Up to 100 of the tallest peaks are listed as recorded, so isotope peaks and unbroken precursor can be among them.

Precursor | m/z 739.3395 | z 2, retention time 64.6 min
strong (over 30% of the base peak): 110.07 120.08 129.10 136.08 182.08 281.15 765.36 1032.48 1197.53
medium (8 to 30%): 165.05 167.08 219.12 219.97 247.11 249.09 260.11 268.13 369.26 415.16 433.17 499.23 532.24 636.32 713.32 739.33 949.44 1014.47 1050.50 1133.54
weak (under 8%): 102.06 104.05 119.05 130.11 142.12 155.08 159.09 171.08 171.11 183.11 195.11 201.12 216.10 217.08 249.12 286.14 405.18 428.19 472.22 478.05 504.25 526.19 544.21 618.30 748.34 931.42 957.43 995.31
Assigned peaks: 102.06 = E immonium, 104.05 = M immonium, 120.08 = F immonium, 136.08 = Y immonium, 182.08 = y1, 219.12 = internal M[+15.9949]V-28, 247.11 = internal M[+15.9949]V, 249.09 = internal TM[+15.9949], 260.11 = internal MQ, 268.13 = internal PST-18, 281.15 = y2, 286.14 = internal PST, 405.18 = internal QFE, 428.19 = y3, 433.17 = internal PSTM[+15.9949], 472.22 = b4-17, 532.24 = internal PSTM[+15.9949]V, 636.32 = b5, 713.32 = y6, 748.34 = b6-17, 765.36 = b6, 949.44 = b8, 1032.48 = b9-18, 1050.50 = b9, 1133.54 = b10-64, 1197.53 = b10
Match: KTMQFEPSTM[+15.9949]VY
Match confidence: 0.99
PTMs: oxidation on M10 | Calculated monoisotopic mass: 1476.6629 Da | Error: +1.1 ppm | Explained intensity: 66% | Bonds covered: 6 of 11 | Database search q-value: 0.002 | From protein: Talin-1 (TLN1, Q9Y490) | Species: Homo sapiens | Precursor neutral mass: 1476.664 Da | Order taken from the database: K1-F5, P7-S8

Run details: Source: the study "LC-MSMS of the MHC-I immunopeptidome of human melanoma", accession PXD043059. The biological source of the sample is Homo sapiens. Conditions of this sample: extract: MHC class I immunoprecipitated peptides. Protease: none. Run on orbitrap.